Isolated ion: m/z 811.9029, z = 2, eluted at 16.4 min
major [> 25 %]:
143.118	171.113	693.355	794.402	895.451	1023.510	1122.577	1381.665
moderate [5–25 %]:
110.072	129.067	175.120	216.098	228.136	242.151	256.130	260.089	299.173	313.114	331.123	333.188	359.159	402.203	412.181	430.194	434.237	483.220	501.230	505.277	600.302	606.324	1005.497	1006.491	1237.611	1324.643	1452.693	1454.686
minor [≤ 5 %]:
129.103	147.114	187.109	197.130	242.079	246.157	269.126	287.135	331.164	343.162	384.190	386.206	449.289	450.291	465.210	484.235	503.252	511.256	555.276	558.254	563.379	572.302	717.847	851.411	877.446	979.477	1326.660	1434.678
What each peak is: y1+ (175.120); y2+ (246.157); y3+ (333.188); y4+ (434.237); y5+ (505.277); y6+ (606.324); y7+ (693.355); y8+ (794.402); y9+ (895.451); y10+ (1023.510); y11+ (1122.577); y12+ (1237.611); y13+ (1324.643); y14+ (1381.665); y15+ (1452.693); b2+ (171.113); b3+ (242.151); b4+ (299.173); b5+ (386.206); b6+ (501.230); b7+ (600.302); y9-H2O+ (877.446); y10-H2O+ (1005.497); y10-NH3+ (1006.491); y10-H2O++ (503.252); y15-H2O+ (1434.678); y15-H2O++ (717.847); b6-H2O+ (483.220); a2+ (143.118); a7+ (572.302); internal-AG (129.067); internal-AGS (216.098); internal-VQ (228.136); internal-GSD-H2O (242.079); internal-GSD (260.089); internal-AGSD (331.123); internal-QTT (331.164); internal-DVQ (343.162); internal-GSDV (359.159); internal-SDVQ (430.194)
Proposed peptides: {"AVAGSDVQTTSTATSAR": "99%"}
Mods: none | Calculated monoisotopic mass: 1621.7907 Da | Intensity explained: 86% | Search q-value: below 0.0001

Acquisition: Digestion protease: trypsin. Frag. method: HCD.